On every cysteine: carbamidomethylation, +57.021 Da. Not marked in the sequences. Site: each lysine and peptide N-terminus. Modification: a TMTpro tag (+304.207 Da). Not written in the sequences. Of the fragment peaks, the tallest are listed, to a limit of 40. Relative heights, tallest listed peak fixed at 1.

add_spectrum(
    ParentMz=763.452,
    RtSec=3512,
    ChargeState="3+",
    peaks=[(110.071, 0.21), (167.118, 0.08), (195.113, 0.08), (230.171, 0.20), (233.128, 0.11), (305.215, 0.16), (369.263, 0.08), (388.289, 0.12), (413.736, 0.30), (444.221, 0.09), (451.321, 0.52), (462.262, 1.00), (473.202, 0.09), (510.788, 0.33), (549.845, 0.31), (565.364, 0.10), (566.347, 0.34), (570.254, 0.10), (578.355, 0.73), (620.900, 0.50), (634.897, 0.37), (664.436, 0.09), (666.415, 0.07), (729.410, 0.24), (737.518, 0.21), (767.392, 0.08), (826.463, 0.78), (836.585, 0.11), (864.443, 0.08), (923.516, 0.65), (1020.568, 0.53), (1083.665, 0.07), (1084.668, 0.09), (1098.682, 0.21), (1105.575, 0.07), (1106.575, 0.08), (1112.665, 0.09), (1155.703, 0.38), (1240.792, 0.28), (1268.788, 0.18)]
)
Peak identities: 451.321 is y1 | 566.347 is y2 | 729.410 is y3 | 826.463 is y4 | 413.736 is y4++ | 923.516 is y5 | 462.262 is y5++ | 1020.568 is y6 | 510.788 is y6++ | 737.518 is b1 | 369.263 is b1++ | 836.585 is b2 | 1098.682 is b4 | 549.845 is b4++ | 1155.703 is b5 | 578.355 is b5++ | 1268.788 is b6 | 634.897 is b6++ | 1240.792 is a6 | 167.118 is int. PP-CO | 195.113 is int. PP | 473.202 is int. PPYD | 570.254 is int. PPPYD | 305.215 is cleaved tag
First choice: KVFDGIPPPYDK (prob. 99%)
Calculated monoisotopic mass: 2287.3398 Da; Measured neutral mass: 2287.334 Da; Stretches of unproven order: F3-D4

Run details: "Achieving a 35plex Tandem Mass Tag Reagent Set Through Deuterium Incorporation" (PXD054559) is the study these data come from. Sample: Homo sapiens. The sample: material: cells. The proteins were cleaved with trypsin. Fragmentation technique: HCD.